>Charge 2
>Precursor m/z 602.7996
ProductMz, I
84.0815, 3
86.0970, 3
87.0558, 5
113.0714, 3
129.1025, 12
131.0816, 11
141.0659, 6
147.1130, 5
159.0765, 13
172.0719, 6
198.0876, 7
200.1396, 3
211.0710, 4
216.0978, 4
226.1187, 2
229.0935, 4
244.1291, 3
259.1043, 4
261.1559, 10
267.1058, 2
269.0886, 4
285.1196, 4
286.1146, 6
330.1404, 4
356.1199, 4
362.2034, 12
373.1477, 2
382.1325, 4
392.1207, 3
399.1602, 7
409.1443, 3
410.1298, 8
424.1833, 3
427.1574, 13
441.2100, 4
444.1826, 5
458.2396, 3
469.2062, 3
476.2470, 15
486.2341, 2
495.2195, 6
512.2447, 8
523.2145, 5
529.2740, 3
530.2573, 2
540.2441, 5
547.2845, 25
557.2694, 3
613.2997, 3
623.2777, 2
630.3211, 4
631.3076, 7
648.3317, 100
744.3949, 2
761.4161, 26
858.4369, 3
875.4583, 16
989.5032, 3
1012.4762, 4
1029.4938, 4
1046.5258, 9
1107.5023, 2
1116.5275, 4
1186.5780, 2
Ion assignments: 147.11 y1 | 261.16 y2 | 362.20 y3 | 476.25 y4 | 547.28 y5 | 648.33 y6 | 761.42 y7 | 875.46 y8 | 989.50 y9 | 1046.53 y10 | 159.08 b2 | 216.10 b3 | 330.14 b4 | 444.18 b5 | 557.27 b6 | 129.10 y1-H2O | 244.13 y2-NH3 | 458.24 y4-H2O | 529.27 y5-H2O | 530.26 y5-NH3 | 630.32 y6-H2O | 631.31 y6-NH3 | 744.39 y7-NH3 | 858.44 y8-NH3 | 1029.49 y10-NH3 | 1116.53 y11-NH3 | 141.07 b2-H2O | 198.09 b3-H2O | 427.16 b5-NH3 | 540.24 b6-NH3 | 131.08 a2 | 172.07 int(GN) | 229.09 int(NN) | 259.10 int(SGN) | 286.11 int(GNN) | 373.15 int(SGNN) | 84.08 immonium K-NH3 | 86.10 immonium L/I | 87.06 immonium N
Possible sequences:
* ASGNNITANTNK [firm, 99%]
PTMs: none
Formula: C47H81N17O20
Calculated mass: 1203.5844 Da
Intensity explained: 80%
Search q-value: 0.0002
Source protein: Peptidase family M1 possible nickel uptake system protein (Fjoh_2281, A5FHK8)
Protein positions: 134-145
Protein's organism: Flavobacterium johnsoniae
Precursor neutral mass: 1203.585 Da
Stretches of unproven order: A1-S2

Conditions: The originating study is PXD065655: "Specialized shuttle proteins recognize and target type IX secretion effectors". Sample from Flavobacterium johnsoniae. Proteolytic enzyme: trypsin. The measurements were made on Q Exactive Plus. Multiply charged fragments may be listed at their singly charged m/z, since the data were charge-deconvoluted.